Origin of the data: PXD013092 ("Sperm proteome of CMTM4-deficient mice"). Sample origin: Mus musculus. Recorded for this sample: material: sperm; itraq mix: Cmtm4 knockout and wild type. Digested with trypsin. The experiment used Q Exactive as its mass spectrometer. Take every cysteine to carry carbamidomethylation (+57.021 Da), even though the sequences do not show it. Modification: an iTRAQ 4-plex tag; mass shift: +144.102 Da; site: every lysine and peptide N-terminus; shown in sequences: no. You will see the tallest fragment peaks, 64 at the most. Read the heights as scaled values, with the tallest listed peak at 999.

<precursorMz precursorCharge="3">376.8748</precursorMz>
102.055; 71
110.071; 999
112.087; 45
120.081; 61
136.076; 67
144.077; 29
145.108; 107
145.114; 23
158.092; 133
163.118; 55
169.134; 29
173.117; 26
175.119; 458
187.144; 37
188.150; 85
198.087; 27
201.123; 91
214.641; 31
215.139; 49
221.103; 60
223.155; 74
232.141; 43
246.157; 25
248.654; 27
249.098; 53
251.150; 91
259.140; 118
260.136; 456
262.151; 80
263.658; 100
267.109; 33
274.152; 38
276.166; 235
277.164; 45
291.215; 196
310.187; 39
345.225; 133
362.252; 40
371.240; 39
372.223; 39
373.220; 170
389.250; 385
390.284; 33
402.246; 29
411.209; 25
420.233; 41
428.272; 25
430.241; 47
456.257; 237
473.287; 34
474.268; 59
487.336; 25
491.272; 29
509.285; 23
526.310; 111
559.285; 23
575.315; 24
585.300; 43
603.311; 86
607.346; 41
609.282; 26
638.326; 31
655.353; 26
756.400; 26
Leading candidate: DITEHLTR (99%)
Modifications: only the fixed ones | Formula: C45[13C]3H81N14[15N]O16 | Calculated monoisotopic mass: 1127.6057 Da | Error: -2.7 ppm | Explained intensity: 76% | Backbone bonds with an ion: 7 of 7 | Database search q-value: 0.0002 | Order taken from the database: none
Ion assignments: 102.06: imm(E) | 110.07: imm(H) | 112.09: imm(R-NH3) | 145.11: tag ion | 158.09: y1-NH3 | 175.12: y1 | 187.14: internal IT-CO | 215.14: internal IT | 223.16: internal HL-CO | 232.14: a1 | 249.10: internal EH-H2O | 251.15: internal HL | 259.14: y2-NH3 | 260.14: b1 | 263.66: y4++ | 267.11: internal EH | 276.17: y2 | 345.23: a2 | 371.24: y3-H2O | 372.22: y3-NH3 | 373.22: b2 | 389.25: y3 | 456.26: b3-H2O | 474.27: b3 | 509.29: y4-NH3 | 526.31: y4 | 575.32: a4 | 585.30: b4-H2O | 603.31: b4 | 638.33: y5-NH3 | 655.35: y5 | 756.40: y6